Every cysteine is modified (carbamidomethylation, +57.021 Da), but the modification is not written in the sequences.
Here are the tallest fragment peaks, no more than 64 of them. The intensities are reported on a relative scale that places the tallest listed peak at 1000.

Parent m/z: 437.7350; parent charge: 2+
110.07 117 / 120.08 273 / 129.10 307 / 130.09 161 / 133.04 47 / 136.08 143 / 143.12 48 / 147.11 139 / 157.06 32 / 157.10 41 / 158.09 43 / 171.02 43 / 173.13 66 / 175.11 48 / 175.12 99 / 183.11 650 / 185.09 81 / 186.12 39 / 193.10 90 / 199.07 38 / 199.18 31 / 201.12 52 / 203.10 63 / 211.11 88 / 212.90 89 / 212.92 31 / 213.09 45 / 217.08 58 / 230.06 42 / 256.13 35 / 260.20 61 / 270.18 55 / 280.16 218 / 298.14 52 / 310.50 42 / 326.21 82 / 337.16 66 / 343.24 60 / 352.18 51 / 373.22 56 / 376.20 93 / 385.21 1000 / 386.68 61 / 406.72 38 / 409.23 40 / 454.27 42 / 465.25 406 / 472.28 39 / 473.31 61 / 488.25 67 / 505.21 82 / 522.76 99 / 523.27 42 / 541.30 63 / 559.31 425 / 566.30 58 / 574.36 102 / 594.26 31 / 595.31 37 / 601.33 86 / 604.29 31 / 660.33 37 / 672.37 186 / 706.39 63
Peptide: TTALDTPR - 80%
Neutral mass: 873.455 Da
Identified fragments: y(6) 672.37, y(1) 175.12, y(5) 601.33, b(2)-H2O 185.09, y(4) 488.25, b(2) 203.10, y(3) 373.22, a(2) 175.11, y(1)-NH3 158.09, b(3)-H2O 256.13

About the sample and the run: The sample is from Danio rerio. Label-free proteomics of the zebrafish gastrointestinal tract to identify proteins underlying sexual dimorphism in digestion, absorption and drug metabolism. Experimental condition: material: gastrointestinal tract. Enzyme used for proteolysis: trypsin. Mass spectrometer: Q Exactive HF. Fragmentation method: HCD.